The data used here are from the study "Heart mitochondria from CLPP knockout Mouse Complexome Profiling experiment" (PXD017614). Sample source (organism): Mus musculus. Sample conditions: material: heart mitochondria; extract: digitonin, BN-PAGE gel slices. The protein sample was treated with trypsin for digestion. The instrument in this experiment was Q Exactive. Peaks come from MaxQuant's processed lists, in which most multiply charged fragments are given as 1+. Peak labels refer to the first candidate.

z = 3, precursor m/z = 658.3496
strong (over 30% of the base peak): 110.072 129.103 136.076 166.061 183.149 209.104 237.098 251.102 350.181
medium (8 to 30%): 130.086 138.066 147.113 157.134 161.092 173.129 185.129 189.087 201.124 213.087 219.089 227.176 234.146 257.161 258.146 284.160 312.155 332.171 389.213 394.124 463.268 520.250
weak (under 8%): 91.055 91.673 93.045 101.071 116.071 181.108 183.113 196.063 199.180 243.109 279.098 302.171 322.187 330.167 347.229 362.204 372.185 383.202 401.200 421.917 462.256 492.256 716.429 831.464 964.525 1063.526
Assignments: 110.072 is H immonium | 129.103 is y1-H2O | 130.086 is y1-NH3 | 136.076 is Y immonium | 147.113 is y1 | 234.146 is y2 | 258.146 is b2 | 372.185 is b3
Top hit: KENAAALEELLKEYHSK
Conf.: good
Molecular formula: C87H141N23O29
Calculated monoisotopic mass: 1972.0266 Da
Precursor error: +0.2 ppm
Explained intensity: 26%
Cleavages seen: 4 of 16
Protein: Tumor necrosis factor receptor superfamily member 19L (Relt, Q8BX43)
Protein positions: 242-258
Species: Mus musculus
Residues the ladder does not order: K1-E2, A4-H15